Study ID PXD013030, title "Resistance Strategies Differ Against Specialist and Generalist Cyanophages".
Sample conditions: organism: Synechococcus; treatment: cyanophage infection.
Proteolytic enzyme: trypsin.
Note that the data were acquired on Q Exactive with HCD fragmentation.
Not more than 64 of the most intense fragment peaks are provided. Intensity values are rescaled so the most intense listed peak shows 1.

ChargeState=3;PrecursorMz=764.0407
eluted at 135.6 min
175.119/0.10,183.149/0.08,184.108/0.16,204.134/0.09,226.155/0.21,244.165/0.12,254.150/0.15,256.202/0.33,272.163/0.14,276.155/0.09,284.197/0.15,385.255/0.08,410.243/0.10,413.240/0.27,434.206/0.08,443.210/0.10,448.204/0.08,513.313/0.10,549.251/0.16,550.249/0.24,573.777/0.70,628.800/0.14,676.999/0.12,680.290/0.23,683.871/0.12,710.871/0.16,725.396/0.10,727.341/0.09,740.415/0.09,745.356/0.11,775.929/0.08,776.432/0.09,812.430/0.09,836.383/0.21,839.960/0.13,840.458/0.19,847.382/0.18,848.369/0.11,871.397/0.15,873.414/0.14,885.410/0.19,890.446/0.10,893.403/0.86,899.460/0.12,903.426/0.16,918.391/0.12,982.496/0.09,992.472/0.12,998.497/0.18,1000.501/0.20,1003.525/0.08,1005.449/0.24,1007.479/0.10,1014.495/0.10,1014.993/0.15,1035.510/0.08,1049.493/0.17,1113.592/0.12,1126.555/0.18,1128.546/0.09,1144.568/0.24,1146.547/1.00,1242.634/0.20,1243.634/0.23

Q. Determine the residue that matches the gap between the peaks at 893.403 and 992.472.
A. Gap: 99.069 | Match: valine (V) | Residue mass: 99.068

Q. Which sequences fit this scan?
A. {"LGTPSAAM(ox)TGIQPGVGGVMTGDEK": "near certain, 99%"}

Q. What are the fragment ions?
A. {"y2": 276.16, "y4": 448.20, "y5": 549.25, "y6": 680.29, "y8": 836.38, "y9": 893.40, "y10": 992.47, "y11": 1049.49, "y12": 1146.55, "y12 2+": 573.78, "b3": 272.16, "b8": 745.36, "b10": 903.43, "b12": 1144.57, "y12-H2O": 1128.55, "y13-H2O 2+": 628.80, "y18-H2O 2+": 873.41, "b3-H2O": 254.15, "b8-H2O": 727.34, "b10-H2O": 885.41, "b11-H2O": 998.50, "b12-H2O": 1126.56, "a3": 244.17}

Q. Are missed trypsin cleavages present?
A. No.

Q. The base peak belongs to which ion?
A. Peak m/z 1146.547 -> y12: the last 12 residues (PGVGGVMTGDEK), charge 1+.

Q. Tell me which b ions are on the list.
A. b3, b8, b10 and b12.

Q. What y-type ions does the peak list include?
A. y2, y4, y5, y6, y8, y9, y10, y11 and y12.